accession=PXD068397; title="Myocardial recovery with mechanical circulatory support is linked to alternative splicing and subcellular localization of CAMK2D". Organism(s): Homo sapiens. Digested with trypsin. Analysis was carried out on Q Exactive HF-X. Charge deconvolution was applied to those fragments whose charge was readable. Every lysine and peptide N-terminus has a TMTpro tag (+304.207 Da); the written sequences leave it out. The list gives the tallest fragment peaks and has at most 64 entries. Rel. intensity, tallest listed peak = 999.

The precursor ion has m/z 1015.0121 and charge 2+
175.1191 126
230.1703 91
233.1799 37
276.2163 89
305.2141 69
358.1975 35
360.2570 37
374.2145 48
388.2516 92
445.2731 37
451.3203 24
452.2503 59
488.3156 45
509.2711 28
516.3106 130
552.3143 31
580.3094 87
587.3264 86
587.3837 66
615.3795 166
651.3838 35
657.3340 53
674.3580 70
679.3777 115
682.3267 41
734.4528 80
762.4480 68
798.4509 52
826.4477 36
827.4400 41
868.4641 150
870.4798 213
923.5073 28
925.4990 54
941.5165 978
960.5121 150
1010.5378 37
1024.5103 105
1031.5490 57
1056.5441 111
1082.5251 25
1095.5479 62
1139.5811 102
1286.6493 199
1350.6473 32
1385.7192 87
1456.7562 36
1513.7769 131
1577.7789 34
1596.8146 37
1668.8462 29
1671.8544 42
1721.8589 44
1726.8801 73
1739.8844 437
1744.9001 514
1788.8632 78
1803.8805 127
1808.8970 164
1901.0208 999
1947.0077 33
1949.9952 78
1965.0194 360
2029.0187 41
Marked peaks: 175.1191: y1 +R; 374.2145: y4 +GAA; 587.3264: y7 +GGV; 674.3580: y8 +S; 870.4798: y10 +PV; 941.5165: y11 +A; 1056.5441: y12 +D; 1350.6473: y14 +FM(ox); 1577.7789: y17 +GAV; 452.2503: b1 +M(ox); 509.2711: b2 +G; 580.3094: b3 +A; 679.3777: b4 +V; 826.4477: b5 +F; 657.3340: y8-NH3; 923.5073: y11-H2O; 1139.5811: y13-CH4SO; 1286.6493: y14-CH4SO; 1385.7192: y15-CH4SO; 1456.7562: y16-CH4SO; 1513.7769: y17-CH4SO; 445.2731: b2-CH4SO; 516.3106: b3-CH4SO; 615.3795: b4-CH4SO; 762.4480: b5-CH4SO; 1024.5103: b7-CH4SO; 1095.5479: b8-CH4SO; 552.3143: a3; 651.3838: a4; 798.4509: a5; 2029.0187: precursor; 305.2141: intact tag
Likeliest peptide: M(ox)GAVFM(ox)DAPVSGGVGAAR (confidence 99%)
Modified residues: oxidation on M1 and oxidation on M6
Monoisotopic mass: 2028.0093 Da
Precursor error: +0.2 ppm
Explained intensity: 45%
Bonds covered: 12 of 17
Protein match: 3-hydroxyisobutyrate dehydrogenase, mitochondrial (HIBADH, P31937)
Species: Homo sapiens
Order taken from the database: P9-V10, G12-V14, G15-A17